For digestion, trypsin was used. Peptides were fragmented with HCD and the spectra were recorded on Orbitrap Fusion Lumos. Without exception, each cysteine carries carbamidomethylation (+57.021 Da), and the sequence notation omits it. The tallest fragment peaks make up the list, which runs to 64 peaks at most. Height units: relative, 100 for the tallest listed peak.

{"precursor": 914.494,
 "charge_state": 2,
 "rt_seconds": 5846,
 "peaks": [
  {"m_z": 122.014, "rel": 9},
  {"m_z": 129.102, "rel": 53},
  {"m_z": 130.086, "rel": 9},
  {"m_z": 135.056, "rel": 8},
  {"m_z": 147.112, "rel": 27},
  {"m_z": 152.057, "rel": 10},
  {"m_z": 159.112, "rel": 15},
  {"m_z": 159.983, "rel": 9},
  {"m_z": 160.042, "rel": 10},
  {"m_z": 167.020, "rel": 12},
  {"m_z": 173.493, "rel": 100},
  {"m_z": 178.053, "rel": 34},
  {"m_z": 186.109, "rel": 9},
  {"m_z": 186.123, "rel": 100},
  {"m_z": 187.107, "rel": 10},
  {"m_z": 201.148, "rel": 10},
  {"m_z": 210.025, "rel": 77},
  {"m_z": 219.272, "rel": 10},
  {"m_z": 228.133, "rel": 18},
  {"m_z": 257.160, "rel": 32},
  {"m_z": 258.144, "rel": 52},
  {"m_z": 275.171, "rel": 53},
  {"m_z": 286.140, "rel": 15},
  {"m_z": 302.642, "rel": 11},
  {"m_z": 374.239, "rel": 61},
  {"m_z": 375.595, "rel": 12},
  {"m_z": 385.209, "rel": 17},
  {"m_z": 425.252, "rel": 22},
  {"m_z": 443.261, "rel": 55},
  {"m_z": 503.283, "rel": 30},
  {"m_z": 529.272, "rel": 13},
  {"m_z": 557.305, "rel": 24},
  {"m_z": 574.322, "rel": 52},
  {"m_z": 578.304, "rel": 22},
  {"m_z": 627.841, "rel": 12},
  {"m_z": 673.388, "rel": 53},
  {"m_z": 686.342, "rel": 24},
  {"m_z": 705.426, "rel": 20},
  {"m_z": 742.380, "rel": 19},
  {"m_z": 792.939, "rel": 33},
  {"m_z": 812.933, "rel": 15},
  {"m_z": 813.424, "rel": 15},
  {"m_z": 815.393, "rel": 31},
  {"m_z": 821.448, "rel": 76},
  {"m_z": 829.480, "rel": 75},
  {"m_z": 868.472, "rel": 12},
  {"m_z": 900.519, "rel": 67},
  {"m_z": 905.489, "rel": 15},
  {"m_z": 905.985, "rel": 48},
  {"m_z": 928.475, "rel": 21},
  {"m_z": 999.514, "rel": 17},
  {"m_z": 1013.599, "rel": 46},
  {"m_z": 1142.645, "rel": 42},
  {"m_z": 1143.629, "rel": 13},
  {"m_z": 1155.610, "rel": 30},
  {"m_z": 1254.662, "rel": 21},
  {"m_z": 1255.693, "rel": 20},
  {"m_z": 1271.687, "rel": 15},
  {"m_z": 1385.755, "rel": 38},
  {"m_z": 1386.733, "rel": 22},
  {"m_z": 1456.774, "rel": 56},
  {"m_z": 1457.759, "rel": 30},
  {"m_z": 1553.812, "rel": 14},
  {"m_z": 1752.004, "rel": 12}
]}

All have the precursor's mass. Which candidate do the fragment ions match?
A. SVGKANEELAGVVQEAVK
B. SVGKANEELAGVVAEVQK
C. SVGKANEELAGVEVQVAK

SVGKANEELAGVVAEVQK, option B. Matched ions (b and y): 22 for A, 26 for B and 19 for C.

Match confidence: near certain, 99%
Ion assignments:
147.112 y1
275.171 y2
374.239 y3
503.283 y4
574.322 y5
673.388 y6
829.480 y8
900.519 y9
1013.599 y10
1142.645 y11
1271.687 y12
1456.774 y14
792.939 y15(2+)
821.448 y16(2+)
187.107 b2
443.261 b5
557.305 b6
686.342 b7
815.393 b8
928.475 b9
999.514 b10
1155.610 b12
578.304 b12(2+)
1254.662 b13
627.841 b13(2+)
1553.812 b16
129.102 y1-18
130.086 y1-17
257.160 y2-18
258.144 y2-17
812.933 y16-17(2+)
425.252 b5-18
159.112 a2
905.489 precursor-18(2+)
905.985 precursor-17(2+)
186.123 GK internal
228.133 VQ internal